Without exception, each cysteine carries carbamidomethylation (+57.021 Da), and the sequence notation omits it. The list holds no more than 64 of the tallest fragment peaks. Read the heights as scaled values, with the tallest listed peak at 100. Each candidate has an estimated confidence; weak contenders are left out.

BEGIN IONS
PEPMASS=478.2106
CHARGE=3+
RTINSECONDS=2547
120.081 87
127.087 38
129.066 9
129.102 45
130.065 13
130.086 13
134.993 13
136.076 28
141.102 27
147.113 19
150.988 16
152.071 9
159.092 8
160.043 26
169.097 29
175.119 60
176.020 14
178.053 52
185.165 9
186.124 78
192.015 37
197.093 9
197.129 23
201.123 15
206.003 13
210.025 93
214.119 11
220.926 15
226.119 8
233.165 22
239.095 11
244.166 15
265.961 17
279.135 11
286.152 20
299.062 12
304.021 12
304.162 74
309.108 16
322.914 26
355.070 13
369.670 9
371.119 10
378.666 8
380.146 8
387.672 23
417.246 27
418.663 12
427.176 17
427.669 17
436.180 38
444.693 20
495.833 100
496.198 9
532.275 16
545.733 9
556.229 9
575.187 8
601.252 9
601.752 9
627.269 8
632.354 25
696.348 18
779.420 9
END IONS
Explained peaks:
175.119 y1
304.162 y2
417.246 y3
556.229 y4
627.269 y5
387.672 y6^2
444.693 y7^2
545.733 y9^2
214.119 b2
286.152 y2-H2O
378.666 y6-H2O^2
436.180 y7-NH3^2
601.252 y10-H2O^2
197.093 b2-NH3
186.124 a2
120.081 imm F
601.752 y10-H2O^2+i
Best match: NVEAMNFADIER + an aluminium ion in place of three protons (+23.958 Da) (site open) (fairly high)
Protein's organism: Homo sapiens
Measured neutral mass: 1431.610 Da

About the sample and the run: Taxonomy: Homo sapiens. Conditions of this sample: material: oocyte (single cell); time: metaphase II; treatment: in vivo maturation. The protease used was trypsin. Mass spectrometer: Q Exactive HF. Fragmentation method: HCD.